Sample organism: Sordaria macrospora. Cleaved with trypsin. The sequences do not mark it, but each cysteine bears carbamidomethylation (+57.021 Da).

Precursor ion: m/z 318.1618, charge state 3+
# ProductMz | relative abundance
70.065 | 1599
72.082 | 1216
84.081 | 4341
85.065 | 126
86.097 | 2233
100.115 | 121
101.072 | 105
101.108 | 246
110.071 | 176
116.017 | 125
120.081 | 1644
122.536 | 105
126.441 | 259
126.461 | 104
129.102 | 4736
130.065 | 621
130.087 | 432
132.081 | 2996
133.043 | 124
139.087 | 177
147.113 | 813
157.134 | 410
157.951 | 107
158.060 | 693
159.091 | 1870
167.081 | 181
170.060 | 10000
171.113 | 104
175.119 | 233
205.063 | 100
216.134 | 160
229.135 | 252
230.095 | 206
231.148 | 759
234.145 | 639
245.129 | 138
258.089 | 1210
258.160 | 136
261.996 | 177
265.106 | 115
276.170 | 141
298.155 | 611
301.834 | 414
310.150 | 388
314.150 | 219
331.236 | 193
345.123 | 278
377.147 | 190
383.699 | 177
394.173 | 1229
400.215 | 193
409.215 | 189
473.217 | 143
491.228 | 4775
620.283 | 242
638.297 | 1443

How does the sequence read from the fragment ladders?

In neutral form, the 3+ precursor at m/z 318.1618 has a mass of 951.464 Da.

y ladder (C-terminus first), start = water + proton (19.018):
y1 147.113: +128.095 = K
y2 234.145: +87.032 = S
y3 394.173: +160.028 = C(+57.02)
y4 491.228: +97.055 = P
y5 638.297: +147.069 = F
Remainder from the last y ion to MH+: 314.17 = possibly K + W (order not shown)

Sequence with mass gaps: [gap 314.17]FPCSK.

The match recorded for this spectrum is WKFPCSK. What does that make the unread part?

314.17 Da is WK, whose residues add up to 314.174.
Total: 951.464 Da calculated, 951.464 Da from the precursor.

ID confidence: 0.99
Fragment annotation: imm P (70.065), imm K-NH3 (84.081), imm K (101.108), imm F (120.081), y1-H2O (129.102), y1-NH3 (130.087), imm C(cam) (133.043), y1 (147.113), imm W (159.091), y2-H2O (216.134), y2 (234.145), b2-NH3 (298.155), internal-PCS (345.123), y3-NH3 (377.147), y6²⁺ (383.699), y3 (394.173), y4-H2O (473.217), y4 (491.228), y5-H2O (620.283), y5 (638.297)